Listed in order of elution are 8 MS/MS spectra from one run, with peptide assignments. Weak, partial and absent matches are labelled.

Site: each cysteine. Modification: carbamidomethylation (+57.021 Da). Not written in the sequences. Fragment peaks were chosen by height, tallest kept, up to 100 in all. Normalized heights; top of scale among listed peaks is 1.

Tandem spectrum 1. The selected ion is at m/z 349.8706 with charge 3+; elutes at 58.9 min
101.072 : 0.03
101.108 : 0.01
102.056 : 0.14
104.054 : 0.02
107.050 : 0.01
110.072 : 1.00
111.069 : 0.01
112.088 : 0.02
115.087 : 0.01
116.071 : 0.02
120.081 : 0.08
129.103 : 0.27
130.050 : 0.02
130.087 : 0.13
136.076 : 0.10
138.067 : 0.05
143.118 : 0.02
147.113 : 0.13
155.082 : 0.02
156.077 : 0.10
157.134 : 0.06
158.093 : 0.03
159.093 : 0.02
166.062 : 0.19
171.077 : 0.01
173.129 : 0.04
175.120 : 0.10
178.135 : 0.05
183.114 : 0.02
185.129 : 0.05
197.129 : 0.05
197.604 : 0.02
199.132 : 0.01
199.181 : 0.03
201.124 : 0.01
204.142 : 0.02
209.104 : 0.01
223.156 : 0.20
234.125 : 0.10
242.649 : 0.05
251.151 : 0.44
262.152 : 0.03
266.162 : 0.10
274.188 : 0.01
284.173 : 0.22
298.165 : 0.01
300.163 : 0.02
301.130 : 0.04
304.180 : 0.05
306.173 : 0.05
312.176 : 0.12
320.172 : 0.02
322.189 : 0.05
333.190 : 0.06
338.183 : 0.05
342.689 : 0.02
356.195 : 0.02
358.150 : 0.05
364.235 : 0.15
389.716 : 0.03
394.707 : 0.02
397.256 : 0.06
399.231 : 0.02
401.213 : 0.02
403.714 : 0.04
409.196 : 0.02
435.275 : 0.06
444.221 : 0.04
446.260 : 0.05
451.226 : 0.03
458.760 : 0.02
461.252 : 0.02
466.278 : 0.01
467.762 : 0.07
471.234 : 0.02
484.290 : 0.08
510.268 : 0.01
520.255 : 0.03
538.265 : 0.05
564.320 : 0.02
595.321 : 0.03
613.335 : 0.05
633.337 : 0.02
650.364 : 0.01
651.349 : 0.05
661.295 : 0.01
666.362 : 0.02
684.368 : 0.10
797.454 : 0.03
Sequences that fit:
* IHLAQ(deam)SLHK 99%
PTMs: deamidation on Q5; Calculated monoisotopic mass: 1046.5873 Da; Species: Homo sapiens; Observed mass: 1046.590 Da; Residues the ladder does not order: none
Labelled peaks: [(101.108, "imm. K"), (110.072, "imm. H"), (129.103, "y1-H2O"), (130.087, "y1-NH3"), (147.113, "y1"), (157.134, "int(LA-CO)"), (173.129, "int(SL-CO)"), (183.114, "int(SL-H2O)"), (185.129, "int(LA)"), (199.132, "y3++"), (201.124, "int(SL)"), (223.156, "a2"), (242.649, "y4++"), (251.151, "b2"), (266.162, "y2-H2O"), (284.173, "y2"), (298.165, "y5-H2O++"), (312.176, "y8+++"), (320.172, "int(SLH-H2O)"), (322.189, "int(HLA)"), (338.183, "int(SLH)"), (342.689, "y6++"), (364.235, "b3"), (397.256, "y3"), (399.231, "y7++"), (435.275, "b4"), (458.760, "y8-H2O++"), (466.278, "y4-H2O"), (467.762, "y8++"), (484.290, "y4"), (564.320, "b5"), (595.321, "y5-H2O"), (613.335, "y5"), (633.337, "b6-H2O"), (651.349, "b6"), (666.362, "y6-H2O"), (684.368, "y6"), (797.454, "y7")]

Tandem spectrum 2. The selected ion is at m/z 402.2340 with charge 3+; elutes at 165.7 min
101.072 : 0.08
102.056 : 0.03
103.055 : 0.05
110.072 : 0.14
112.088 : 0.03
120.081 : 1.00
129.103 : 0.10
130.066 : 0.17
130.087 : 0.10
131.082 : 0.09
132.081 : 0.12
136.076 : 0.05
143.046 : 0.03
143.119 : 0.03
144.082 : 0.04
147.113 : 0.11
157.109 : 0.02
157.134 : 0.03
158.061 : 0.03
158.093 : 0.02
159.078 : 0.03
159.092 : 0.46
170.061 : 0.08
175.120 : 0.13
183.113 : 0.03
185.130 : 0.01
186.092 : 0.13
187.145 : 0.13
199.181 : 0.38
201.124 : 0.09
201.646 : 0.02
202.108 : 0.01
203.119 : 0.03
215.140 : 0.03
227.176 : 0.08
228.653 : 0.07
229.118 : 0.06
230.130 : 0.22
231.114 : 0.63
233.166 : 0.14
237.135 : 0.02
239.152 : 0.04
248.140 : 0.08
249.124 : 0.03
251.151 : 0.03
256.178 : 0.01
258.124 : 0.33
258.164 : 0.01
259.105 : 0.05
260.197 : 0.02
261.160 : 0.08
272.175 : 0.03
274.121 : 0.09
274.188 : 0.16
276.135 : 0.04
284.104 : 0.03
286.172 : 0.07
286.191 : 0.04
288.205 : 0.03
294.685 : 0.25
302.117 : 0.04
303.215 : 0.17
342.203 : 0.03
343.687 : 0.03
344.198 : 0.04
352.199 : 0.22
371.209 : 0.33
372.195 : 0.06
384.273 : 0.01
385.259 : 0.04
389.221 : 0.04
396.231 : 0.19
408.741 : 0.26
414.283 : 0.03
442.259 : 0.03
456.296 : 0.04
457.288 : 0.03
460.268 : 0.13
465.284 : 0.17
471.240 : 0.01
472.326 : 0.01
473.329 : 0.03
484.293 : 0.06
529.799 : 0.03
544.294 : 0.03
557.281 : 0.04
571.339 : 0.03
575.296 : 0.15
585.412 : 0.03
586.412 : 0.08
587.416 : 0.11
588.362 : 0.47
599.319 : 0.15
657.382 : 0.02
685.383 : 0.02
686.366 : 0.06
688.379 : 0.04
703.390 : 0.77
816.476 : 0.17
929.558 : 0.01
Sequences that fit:
* QFLIDWVRK 99%
PTMs: none; Calculated monoisotopic mass: 1203.6764 Da; Species: Homo sapiens; Observed mass: 1203.680 Da; Residues the ladder does not order: Q1-F2
Labelled peaks: [(101.072, "a1"), (112.088, "imm. R-NH3"), (120.081, "imm. F"), (129.103, "y1-H2O"), (130.087, "y1-NH3"), (147.113, "y1"), (159.092, "imm. W"), (199.181, "int(LI-CO)"), (201.124, "int(ID-CO)"), (201.646, "y3++"), (227.176, "int(LI)"), (229.118, "int(ID)"), (233.166, "int(FL-CO)"), (248.140, "a2"), (256.178, "int(VR)"), (258.124, "b2-H2O"), (261.160, "int(FL)"), (274.121, "int(DW-CO)"), (276.135, "b2"), (286.172, "y4-NH3++"), (286.191, "y2-NH3"), (294.685, "y4++"), (302.117, "int(DW)"), (303.215, "y2"), (342.203, "int(LID)"), (343.687, "y5-NH3++"), (352.199, "y5++"), (371.209, "b3-H2O"), (372.195, "b3-NH3"), (384.273, "y3-H2O"), (385.259, "y3-NH3"), (389.221, "b3"), (396.231, "prec-H2O+++"), (408.741, "y6++"), (442.259, "int(WVR)"), (465.284, "y7++"), (484.293, "b4-H2O"), (529.799, "b8++"), (557.281, "int(DWVR)"), (571.339, "y4-NH3"), (588.362, "y4"), (599.319, "b5-H2O"), (685.383, "y5-H2O"), (686.366, "y5-NH3"), (703.390, "y5"), (816.476, "y6"), (929.558, "y7")]

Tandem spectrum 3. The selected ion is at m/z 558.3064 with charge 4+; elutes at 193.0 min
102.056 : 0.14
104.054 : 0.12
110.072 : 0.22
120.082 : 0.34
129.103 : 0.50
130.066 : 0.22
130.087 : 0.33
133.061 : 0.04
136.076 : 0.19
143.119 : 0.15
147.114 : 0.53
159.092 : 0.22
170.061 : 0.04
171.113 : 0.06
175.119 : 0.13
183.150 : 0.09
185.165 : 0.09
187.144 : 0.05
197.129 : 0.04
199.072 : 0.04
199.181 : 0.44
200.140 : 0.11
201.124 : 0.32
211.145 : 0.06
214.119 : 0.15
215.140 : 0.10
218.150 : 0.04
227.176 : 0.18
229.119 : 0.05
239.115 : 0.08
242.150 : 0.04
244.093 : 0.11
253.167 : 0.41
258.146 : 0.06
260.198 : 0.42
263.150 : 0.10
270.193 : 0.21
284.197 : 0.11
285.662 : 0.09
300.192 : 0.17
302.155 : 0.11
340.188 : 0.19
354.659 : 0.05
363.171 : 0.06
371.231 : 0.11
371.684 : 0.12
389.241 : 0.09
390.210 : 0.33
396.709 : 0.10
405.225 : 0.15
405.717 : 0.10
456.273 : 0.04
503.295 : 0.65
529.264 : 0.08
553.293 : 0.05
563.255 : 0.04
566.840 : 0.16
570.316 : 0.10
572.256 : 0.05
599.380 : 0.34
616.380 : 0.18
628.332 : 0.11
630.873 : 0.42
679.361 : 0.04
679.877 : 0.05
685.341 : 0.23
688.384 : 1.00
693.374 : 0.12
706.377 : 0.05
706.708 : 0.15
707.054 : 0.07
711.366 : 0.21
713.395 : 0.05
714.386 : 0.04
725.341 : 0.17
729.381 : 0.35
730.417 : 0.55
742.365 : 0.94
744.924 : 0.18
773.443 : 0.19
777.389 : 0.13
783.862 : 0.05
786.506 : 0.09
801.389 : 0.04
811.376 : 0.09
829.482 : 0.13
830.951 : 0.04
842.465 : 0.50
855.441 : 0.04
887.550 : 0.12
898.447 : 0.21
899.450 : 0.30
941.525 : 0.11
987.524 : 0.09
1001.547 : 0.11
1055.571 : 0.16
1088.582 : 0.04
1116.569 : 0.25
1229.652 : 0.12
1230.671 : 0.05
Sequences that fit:
* IRWNDGLDQYRLTPLELK 99%
PTMs: none; Calculated monoisotopic mass: 2229.1906 Da; Species: Homo sapiens; Observed mass: 2229.196 Da; Residues the ladder does not order: Y10-T13, P14-L15
Labelled peaks: [(102.056, "imm. E"), (129.103, "y1-H2O"), (130.087, "y1-NH3"), (136.076, "imm. Y"), (147.114, "y1"), (159.092, "imm. W"), (253.167, "b2-NH3"), (260.198, "y2"), (270.193, "b2"), (285.662, "b4++"), (300.192, "y5++"), (340.188, "int(PLE)"), (363.171, "b6-NH3++"), (371.231, "y3-H2O"), (371.684, "b6++"), (389.241, "y3"), (456.273, "b3"), (553.293, "b4-NH3"), (563.255, "int(DQYR)"), (566.840, "y9++"), (570.316, "b4"), (572.256, "int(RWND)"), (599.380, "y5"), (630.873, "y10++"), (679.877, "y11-NH3++"), (685.341, "b5"), (688.384, "y11++"), (706.377, "y17+++"), (725.341, "b6-NH3"), (742.365, "b6"), (744.924, "y12++"), (773.443, "y13++"), (830.951, "y14++"), (855.441, "b7")]

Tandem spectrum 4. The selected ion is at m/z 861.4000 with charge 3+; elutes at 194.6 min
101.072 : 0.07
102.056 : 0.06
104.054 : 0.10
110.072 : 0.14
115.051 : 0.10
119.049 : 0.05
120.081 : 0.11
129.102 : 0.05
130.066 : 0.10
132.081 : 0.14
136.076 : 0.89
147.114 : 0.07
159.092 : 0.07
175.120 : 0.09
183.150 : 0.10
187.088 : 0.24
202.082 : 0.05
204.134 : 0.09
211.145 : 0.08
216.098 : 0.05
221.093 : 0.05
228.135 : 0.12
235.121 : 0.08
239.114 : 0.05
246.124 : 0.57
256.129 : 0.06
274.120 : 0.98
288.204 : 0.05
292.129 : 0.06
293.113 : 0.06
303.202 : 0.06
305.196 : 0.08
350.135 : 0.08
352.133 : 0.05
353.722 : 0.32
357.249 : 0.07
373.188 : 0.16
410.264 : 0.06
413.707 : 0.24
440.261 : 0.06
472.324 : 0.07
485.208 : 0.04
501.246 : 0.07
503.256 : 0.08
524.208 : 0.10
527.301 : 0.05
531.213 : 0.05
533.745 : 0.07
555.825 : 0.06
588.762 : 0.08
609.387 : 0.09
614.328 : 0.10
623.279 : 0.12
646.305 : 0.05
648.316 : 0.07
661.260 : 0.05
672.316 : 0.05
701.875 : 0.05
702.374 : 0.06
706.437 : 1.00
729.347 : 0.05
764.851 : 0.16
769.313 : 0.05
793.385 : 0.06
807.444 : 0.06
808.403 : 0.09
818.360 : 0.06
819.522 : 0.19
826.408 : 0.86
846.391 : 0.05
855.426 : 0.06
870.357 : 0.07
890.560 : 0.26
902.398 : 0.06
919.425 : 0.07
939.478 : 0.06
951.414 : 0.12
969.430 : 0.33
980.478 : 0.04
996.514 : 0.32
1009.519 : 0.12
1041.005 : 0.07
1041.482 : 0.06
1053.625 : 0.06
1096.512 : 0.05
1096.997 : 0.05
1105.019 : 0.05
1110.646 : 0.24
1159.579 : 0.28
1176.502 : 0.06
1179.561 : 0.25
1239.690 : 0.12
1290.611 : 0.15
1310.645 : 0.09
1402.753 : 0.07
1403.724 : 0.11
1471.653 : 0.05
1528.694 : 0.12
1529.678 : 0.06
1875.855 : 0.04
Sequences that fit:
* SWVQFNSN(deam)SQLMYGLPDSSHVGK 30%
* SWVQFN(deam)SNSQLMYGLPDSSHVGK 25%
* SWVQFNSNSQLMYGLPDSSHVGK as its M+1 isotope 25%
* SWVQFNSNSQ(deam)LMYGLPDSSHVGK 15%
Species: Homo sapiens; Observed mass: 2581.178 Da
Labelled peaks for the first candidate: [(101.072, "imm. Q"), (104.054, "imm. M"), (110.072, "imm. H"), (120.081, "imm. F"), (129.102, "y1-H2O"), (136.076, "imm. Y"), (147.114, "y1"), (159.092, "imm. W"), (183.150, "int(LP-CO)"), (202.082, "int(NS)"), (204.134, "y2"), (211.145, "int(LP)"), (216.098, "int(SQ)"), (221.093, "int(YG)"), (228.135, "int(VQ)"), (246.124, "a2"), (274.120, "b2"), (303.202, "y3"), (352.133, "int(MYG)"), (373.188, "b3"), (413.707, "y8++"), (440.261, "y4"), (501.246, "b4"), (524.208, "int(PDSSH)"), (527.301, "y5"), (614.328, "y6"), (623.279, "int(PDSSHV)"), (648.316, "b5"), (729.347, "y7"), (808.403, "y8-H2O"), (826.408, "y8"), (902.398, "y17-NH3++"), (939.478, "y9"), (996.514, "y10"), (1041.482, "y19++"), (1096.512, "y20-H2O++"), (1096.997, "y20-NH3++"), (1159.579, "y11"), (1290.611, "y12"), (1403.724, "y13")]

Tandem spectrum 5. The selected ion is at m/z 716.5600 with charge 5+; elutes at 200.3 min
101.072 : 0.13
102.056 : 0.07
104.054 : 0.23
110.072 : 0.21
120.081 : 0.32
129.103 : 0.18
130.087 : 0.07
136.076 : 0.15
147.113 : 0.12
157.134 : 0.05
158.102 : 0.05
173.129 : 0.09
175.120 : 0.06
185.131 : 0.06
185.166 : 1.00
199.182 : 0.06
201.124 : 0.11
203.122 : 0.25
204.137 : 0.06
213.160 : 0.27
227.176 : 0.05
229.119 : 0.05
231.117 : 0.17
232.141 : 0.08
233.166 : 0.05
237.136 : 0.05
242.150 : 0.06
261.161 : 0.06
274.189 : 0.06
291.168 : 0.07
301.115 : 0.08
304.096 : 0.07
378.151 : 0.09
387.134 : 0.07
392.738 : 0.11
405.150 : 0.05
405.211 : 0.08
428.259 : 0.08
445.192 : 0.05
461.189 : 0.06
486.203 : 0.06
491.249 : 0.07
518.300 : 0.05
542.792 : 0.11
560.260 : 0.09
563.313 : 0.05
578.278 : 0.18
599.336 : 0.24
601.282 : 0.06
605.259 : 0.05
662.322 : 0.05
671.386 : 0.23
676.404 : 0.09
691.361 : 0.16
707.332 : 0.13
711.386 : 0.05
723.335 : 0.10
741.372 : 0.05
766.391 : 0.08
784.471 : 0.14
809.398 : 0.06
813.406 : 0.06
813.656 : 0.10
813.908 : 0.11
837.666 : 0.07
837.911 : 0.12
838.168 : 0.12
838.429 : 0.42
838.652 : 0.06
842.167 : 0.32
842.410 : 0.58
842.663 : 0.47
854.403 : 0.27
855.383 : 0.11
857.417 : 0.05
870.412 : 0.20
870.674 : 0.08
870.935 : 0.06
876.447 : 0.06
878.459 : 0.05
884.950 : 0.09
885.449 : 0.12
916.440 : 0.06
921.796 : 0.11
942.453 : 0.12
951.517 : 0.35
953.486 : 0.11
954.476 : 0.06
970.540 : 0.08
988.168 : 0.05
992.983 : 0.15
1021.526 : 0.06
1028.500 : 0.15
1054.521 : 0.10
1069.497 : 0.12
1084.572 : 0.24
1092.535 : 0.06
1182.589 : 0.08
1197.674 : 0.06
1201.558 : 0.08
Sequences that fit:
* VIDGMTVVHSIELQATDGHDRPLTNCSIINSGK as its M+1 isotope 85%
PTMs: only the fixed ones; Calculated monoisotopic mass: 3576.7665 Da; Species: Homo sapiens; Observed mass: 3577.764 Da (M+1 peak); Residues the ladder does not order: V1-I2, D3-M5, T6-V8, H9-I11, G18-I28
Labelled peaks: [(101.072, "imm. Q"), (102.056, "imm. E"), (104.054, "imm. M"), (110.072, "imm. H"), (129.103, "y1-H2O"), (130.087, "y1-NH3"), (147.113, "y1"), (185.166, "a2"), (204.137, "y2"), (213.160, "b2"), (291.168, "y3"), (304.096, "int(DGM)"), (405.211, "y4"), (518.300, "y5"), (662.322, "y18+++"), (766.391, "y21+++"), (809.398, "y22+++"), (884.950, "y16++"), (885.449, "y16++ isotope"), (921.796, "y25+++"), (942.453, "y17++"), (992.983, "y18++"), (1021.526, "y28+++"), (1028.500, "y19++"), (1092.535, "y20++")]

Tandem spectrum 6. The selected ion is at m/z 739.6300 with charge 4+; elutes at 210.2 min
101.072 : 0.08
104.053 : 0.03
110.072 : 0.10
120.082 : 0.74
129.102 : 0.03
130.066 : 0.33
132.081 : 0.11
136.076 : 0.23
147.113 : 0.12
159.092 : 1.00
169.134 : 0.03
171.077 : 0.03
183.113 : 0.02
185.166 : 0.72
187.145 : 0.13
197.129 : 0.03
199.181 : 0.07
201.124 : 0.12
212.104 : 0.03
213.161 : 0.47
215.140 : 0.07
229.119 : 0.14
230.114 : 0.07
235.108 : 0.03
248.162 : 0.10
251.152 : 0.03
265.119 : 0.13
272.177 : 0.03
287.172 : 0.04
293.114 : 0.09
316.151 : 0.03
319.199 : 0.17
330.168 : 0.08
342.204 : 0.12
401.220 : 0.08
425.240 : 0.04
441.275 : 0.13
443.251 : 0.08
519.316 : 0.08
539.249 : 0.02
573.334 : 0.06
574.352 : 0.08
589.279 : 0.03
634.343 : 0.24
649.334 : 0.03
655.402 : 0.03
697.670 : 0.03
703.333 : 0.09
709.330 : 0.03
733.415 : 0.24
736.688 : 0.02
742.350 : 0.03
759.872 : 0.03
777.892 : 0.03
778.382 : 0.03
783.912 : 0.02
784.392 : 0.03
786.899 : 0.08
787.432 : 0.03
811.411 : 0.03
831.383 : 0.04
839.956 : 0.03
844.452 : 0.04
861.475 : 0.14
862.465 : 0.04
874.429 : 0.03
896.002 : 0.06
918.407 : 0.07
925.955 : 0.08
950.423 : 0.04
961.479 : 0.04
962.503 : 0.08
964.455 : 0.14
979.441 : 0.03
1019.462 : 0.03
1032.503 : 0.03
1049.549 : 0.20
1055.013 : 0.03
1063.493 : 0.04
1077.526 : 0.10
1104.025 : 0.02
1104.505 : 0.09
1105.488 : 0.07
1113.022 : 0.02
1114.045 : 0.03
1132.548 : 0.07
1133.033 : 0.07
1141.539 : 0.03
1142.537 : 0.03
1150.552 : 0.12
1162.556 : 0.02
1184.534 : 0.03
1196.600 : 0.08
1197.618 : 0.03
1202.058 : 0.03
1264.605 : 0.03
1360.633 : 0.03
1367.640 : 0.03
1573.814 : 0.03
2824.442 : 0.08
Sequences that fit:
* VILDLTPNYRGENSWFSTQVDTVATK as its M+1 isotope 90%
PTMs: none; Calculated monoisotopic mass: 2953.4822 Da; Species: Homo sapiens; Observed mass: 2954.491 Da (M+1 peak); Residues the ladder does not order: V1-I2, L3-D4, L5-T6, P7-S14, W15-F16, S17-T18, T22-V23
Labelled peaks: [(101.072, "imm. Q"), (120.082, "imm. F"), (129.102, "y1-H2O"), (136.076, "imm. Y"), (147.113, "y1"), (159.092, "imm. W"), (185.166, "a2"), (187.145, "int(LT-CO)"), (197.129, "int(LT-H2O)"), (201.124, "y4-NH3++"), (212.104, "int(PN)"), (213.161, "b2"), (215.140, "int(LT)"), (229.119, "int(LD)"), (230.114, "int(TQ)"), (235.108, "int(FS)"), (248.162, "y2"), (251.152, "y5-H2O++"), (316.151, "int(VDT)"), (319.199, "y3"), (330.168, "int(DLT)"), (342.204, "int(ILD)"), (441.275, "b4"), (443.251, "int(LDLT)"), (519.316, "y5"), (634.343, "y6"), (655.402, "b6"), (733.415, "y7"), (777.892, "b14-H2O++"), (778.382, "b14-NH3++"), (786.899, "b14++"), (844.452, "y8-NH3"), (861.475, "y8"), (1049.549, "y10"), (1141.539, "y20-H2O++"), (1150.552, "y20++")]

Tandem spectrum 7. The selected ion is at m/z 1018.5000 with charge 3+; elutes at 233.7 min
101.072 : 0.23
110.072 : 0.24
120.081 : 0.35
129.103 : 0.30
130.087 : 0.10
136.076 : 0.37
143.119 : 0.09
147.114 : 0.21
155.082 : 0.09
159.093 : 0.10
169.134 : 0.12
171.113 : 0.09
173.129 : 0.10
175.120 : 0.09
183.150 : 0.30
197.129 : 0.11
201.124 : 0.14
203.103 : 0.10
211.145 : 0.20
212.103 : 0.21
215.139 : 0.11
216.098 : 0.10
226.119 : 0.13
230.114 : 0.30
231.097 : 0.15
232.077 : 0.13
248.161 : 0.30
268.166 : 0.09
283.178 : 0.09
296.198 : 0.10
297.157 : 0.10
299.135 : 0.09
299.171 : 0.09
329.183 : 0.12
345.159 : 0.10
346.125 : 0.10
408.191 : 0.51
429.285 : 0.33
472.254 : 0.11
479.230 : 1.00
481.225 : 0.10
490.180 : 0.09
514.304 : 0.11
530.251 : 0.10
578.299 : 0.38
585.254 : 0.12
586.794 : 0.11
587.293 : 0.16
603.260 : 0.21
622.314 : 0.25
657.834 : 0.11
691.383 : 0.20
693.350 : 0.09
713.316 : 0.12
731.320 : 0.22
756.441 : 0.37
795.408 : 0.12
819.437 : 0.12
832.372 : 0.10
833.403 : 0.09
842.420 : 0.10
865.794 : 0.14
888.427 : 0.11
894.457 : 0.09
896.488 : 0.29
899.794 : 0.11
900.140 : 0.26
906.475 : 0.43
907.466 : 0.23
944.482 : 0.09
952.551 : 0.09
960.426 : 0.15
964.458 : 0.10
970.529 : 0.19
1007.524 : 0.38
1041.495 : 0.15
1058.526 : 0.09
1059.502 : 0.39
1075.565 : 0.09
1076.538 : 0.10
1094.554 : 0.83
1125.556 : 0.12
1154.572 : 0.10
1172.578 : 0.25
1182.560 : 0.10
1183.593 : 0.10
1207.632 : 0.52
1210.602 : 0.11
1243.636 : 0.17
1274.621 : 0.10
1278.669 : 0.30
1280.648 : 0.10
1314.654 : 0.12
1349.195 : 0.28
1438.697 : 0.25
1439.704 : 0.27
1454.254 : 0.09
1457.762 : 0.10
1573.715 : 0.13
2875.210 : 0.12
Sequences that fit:
* TEDSGLQTQVIAAATQ(deam)CALSTSQLVACTK 55%
* TEDSGLQTQVIAAATQCALSTSQLVACTK as its M+1 isotope 40%
Deamidation and a 13C precursor both add about 1 Da.
Species: Homo sapiens; Observed mass: 3052.478 Da
Labelled peaks for the first candidate: [(101.072, "imm. Q"), (129.103, "y1-H2O"), (130.087, "y1-NH3"), (143.119, "int(GL-CO)"), (147.114, "y1"), (171.113, "int(GL)"), (173.129, "int(LS-CO)"), (201.124, "int(LS)"), (203.103, "a2"), (212.103, "int(QT-H2O)"), (216.098, "int(SQ)"), (230.114, "int(QT)"), (231.097, "b2"), (232.077, "int(CA)"), (248.161, "y2"), (299.171, "int(GLQ)"), (329.183, "int(TQV)"), (345.159, "int(CAL)"), (346.125, "b3"), (408.191, "y3"), (479.230, "y4"), (490.180, "b5"), (578.299, "y5"), (585.254, "b6-H2O"), (603.260, "b6"), (691.383, "y6"), (713.316, "b7-H2O"), (731.320, "b7"), (819.437, "y7"), (832.372, "b8"), (906.475, "y8"), (960.426, "b9"), (1007.524, "y9"), (1041.495, "b10-H2O"), (1059.502, "b10"), (1076.538, "y10-H2O"), (1094.554, "y10"), (1154.572, "b11-H2O"), (1172.578, "b11"), (1207.632, "y11"), (1243.636, "b12"), (1278.669, "y12"), (1314.654, "b13"), (1438.697, "y13"), (1439.704, "y13 isotope")]

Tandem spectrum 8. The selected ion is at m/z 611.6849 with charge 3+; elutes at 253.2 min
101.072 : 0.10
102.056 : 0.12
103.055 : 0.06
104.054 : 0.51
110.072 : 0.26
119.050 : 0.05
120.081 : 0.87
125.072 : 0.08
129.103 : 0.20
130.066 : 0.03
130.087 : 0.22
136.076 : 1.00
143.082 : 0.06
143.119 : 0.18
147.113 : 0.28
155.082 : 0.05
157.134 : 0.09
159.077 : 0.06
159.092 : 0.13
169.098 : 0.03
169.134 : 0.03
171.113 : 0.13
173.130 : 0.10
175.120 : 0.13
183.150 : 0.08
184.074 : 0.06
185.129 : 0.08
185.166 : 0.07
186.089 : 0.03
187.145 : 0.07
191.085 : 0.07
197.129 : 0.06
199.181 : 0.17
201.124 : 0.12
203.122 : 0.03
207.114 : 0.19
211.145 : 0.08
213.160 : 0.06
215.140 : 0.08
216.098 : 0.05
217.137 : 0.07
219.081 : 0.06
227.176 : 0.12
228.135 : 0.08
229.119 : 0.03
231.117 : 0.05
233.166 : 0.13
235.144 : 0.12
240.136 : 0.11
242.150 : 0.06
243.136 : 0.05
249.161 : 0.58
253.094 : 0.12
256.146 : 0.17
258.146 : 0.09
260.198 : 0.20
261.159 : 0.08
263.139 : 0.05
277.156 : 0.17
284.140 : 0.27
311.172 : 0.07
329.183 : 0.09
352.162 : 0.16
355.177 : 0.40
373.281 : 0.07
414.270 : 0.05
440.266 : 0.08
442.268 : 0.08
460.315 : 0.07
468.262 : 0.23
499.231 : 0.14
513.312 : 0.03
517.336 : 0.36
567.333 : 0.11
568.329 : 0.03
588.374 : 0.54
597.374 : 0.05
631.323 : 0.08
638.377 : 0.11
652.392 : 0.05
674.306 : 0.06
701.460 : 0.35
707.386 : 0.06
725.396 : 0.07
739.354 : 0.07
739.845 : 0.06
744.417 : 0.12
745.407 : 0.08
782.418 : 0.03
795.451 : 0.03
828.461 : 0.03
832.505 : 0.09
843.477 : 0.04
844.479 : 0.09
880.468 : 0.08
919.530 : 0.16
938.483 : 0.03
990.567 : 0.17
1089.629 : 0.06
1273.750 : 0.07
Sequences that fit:
* YLPWALVASMLAGSLLK 99%
PTMs: none; Calculated monoisotopic mass: 1832.0270 Da; Species: Homo sapiens; Observed mass: 1832.033 Da; Residues the ladder does not order: Y1-L2, P3-W4
Labelled peaks: [(104.054, "imm. M"), (129.103, "y1-H2O"), (130.087, "y1-NH3"), (136.076, "imm. Y"), (143.119, "int(VA-CO)"), (147.113, "y1"), (157.134, "int(AL-CO)"), (159.077, "int(AS)"), (159.092, "imm. W"), (171.113, "int(VA)"), (173.130, "int(SL-CO)"), (183.150, "int(LP-CO)"), (185.129, "int(AL)"), (185.166, "int(LV-CO)"), (187.145, "y3++"), (191.085, "int(SM-CO)"), (199.181, "int(LL-CO)"), (201.124, "int(SL)"), (211.145, "int(LP)"), (213.160, "int(LV)"), (216.098, "int(AGS)"), (219.081, "int(SM)"), (227.176, "int(LL)"), (240.136, "int(VAS-H2O)"), (242.150, "int(LAG)"), (249.161, "a2"), (256.146, "int(PW-CO)"), (258.146, "int(VAS)"), (260.198, "y2"), (277.156, "b2"), (284.140, "int(PW)"), (329.183, "int(LAGS)"), (355.177, "int(PWA)"), (373.281, "y3"), (460.315, "y4"), (468.262, "int(LPWA)"), (517.336, "y5"), (567.333, "int(PWALV)"), (588.374, "y6"), (631.323, "b5"), (701.460, "y7"), (744.417, "b6"), (832.505, "y8"), (843.477, "b7"), (919.530, "y9"), (990.567, "y10"), (1089.629, "y11"), (1273.750, "y13")]

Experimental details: The material is from Homo sapiens. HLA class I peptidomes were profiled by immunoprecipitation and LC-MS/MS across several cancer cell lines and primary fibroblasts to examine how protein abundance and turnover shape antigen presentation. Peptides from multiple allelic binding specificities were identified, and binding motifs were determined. Recorded for this sample: material: cells; extract: HLA class I bound peptides (immunoprecipitation); fraction: SCX fraction 3. Fragmentation | HCD.